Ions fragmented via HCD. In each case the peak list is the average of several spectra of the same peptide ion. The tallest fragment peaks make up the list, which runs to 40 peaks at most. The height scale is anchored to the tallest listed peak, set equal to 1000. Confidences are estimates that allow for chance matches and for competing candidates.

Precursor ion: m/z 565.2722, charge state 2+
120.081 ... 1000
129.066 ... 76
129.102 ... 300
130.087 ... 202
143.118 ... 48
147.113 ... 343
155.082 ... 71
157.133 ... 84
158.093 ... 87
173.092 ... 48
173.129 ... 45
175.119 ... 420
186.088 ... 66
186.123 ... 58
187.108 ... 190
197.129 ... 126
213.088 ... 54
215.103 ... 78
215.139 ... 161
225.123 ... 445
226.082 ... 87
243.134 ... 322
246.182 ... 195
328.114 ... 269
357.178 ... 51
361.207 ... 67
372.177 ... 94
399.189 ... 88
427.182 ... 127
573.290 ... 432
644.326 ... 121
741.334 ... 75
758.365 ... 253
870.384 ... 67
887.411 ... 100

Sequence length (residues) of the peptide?
It has 10 residues.

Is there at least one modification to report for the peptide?
Yes, specifically acetylation on the N-terminus.

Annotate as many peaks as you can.
y1 +K 147.113 | y2 +V 246.182 | y3 +D 361.207 | y5 +PD 573.290 | y6 +A 644.326 | y7 +N 758.365 | y8 +E 887.411 | b2 +(ac)-SL 243.134 | b3 +E 372.177 | y1-H2O 129.102 | y1-NH3 130.087 | y8-NH3 870.384 | b2-H2O 225.123 | a2 215.139 | NA-CO internal 158.093 | NA internal 186.088 | DV-CO internal 187.108 | PD internal 213.088 | DV internal 215.103 | PDD internal 328.114 | LEN internal 357.178 | PDDV internal 427.182

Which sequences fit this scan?
(ac)-SLENAPDDVK
Estimated confidence: firm

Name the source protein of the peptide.
Uncharacterized protein YbaM (ybaM, P45807), residues 2 to 11.

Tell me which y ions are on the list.
y1, y2, y3, y5, y6, y7 and y8.